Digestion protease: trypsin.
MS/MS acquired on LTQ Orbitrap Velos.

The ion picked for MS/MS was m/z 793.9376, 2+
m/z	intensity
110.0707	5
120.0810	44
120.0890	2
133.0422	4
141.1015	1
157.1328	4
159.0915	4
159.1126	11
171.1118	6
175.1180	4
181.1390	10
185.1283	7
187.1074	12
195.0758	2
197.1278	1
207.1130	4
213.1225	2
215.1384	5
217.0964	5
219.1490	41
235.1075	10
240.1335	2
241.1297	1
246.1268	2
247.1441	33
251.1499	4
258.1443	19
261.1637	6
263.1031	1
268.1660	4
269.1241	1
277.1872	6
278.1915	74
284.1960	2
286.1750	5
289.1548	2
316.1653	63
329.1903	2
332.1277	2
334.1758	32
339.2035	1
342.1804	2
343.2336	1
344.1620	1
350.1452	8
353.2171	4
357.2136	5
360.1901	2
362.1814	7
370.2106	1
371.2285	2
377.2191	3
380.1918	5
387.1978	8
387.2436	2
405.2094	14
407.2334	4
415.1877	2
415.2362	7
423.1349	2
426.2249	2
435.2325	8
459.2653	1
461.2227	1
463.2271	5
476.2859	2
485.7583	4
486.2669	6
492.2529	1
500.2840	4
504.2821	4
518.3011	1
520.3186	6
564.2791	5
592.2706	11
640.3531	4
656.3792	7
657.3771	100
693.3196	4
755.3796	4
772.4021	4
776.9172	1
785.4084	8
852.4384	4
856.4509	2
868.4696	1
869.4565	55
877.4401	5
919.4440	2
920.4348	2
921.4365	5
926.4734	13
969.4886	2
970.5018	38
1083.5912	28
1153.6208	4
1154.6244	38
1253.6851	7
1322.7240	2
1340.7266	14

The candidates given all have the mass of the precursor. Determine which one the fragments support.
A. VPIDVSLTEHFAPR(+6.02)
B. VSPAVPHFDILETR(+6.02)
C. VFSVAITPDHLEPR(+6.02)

C, that is, VFSVAITPDHLEPR(+6.02).

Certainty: secure
Fragment ions: imm H (110.0707) | imm F (120.0810) | internal-AI-CO (157.1328) | internal-SV-CO (159.1126) | internal-VA (171.1118) | y1 (181.1390) | internal-AI (185.1283) | internal-SV (187.1074) | internal-IT-H2O (197.1278) | internal-FS-CO (207.1130) | internal-IT (215.1384) | internal-FS-H2O (217.0964) | a2 (219.1490) | internal-FS (235.1075) | internal-SVA-H2O (240.1335) | b2 (247.1441) | internal-HL (251.1499) | internal-SVA (258.1443) | y2-NH3 (261.1637) | internal-AIT-H2O (268.1660) | y2 (278.1915) | internal-VAI (284.1960) | internal-AIT (286.1750) | b3-H2O (316.1653) | b3 (334.1758) | internal-PDH (350.1452) | internal-HLE-H2O (362.1814) | internal-SVAI (371.2285) | internal-HLE (380.1918) | y3 (407.2334) | b4-H2O (415.2362) | y7-H2O++ (426.2249) | y7++ (435.2325) | internal-PDHL (463.2271) | a5 (476.2859) | y8++ (485.7583) | b5-H2O (486.2669) | b5 (504.2821) | y4 (520.3186) | internal-PDHLE (592.2706) | y5-NH3 (640.3531) | y5 (657.3771) | y6-NH3 (755.3796) | y6 (772.4021) | y7-NH3 (852.4384) | y7 (869.4565) | y8 (970.5018) | y9 (1083.5912) | y10 (1154.6244) | y11 (1253.6851) | y12-H2O (1322.7240) | y12 (1340.7266)